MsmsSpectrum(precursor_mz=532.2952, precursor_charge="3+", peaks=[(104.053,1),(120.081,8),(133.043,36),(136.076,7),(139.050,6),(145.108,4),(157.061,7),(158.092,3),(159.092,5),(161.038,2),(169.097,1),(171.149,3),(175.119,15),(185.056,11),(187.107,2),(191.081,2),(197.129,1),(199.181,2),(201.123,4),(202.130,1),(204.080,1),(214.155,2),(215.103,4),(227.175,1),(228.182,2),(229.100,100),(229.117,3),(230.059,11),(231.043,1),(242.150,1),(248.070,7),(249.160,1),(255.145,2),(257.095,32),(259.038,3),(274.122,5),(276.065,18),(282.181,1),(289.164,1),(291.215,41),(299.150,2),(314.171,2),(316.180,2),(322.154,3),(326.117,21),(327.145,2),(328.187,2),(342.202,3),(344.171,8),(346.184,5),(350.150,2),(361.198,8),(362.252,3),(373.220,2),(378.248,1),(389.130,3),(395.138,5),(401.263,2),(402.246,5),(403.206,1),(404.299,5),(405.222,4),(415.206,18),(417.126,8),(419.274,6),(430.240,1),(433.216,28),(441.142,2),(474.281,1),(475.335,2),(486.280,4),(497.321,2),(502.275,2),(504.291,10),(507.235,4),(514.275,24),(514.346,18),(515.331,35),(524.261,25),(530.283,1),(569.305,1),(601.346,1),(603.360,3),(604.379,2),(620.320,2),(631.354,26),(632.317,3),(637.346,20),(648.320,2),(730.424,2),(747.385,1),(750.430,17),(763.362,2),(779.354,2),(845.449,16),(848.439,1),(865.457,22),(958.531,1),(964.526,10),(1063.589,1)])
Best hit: [+144.1021]-GSGSVVVDLLYWR 99%
Modifications: an iTRAQ 4-plex tag on the N-terminus
Calculated monoisotopic mass: 1593.8637 Da
Explained intensity: 37%
Bond coverage: 12 of 12
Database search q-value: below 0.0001
Species: Mus musculus
Ion assignments: 433.22 (b4), 631.35 (b6), 524.26 (y3), 514.28 (b5-H2O), 865.46 (y6), 637.35 (y4), 415.21 (b4-H2O), 750.43 (y5), 845.45 (b8), 175.12 (y1), 964.53 (y7), 361.20 (y2), 344.17 (y2-NH3), 136.08 (immonium Y), 159.09 (immonium W), 346.18 (b3), 145.11 (intact tag), 507.24 (y3-NH3), 405.22 (a4), 603.36 (a6), 158.09 (y1-NH3), 342.20 (DLL internal), 730.42 (b7), 314.17 (VVD internal), 328.19 (VDL internal), 620.32 (y4-NH3), 958.53 (b9), 1063.59 (y8), 289.16 (b2), 202.13 (b1)

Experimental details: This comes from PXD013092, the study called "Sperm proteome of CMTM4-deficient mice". Origin (species): Mus musculus. Peptides were produced with trypsin as the protease. MS used: Q Exactive.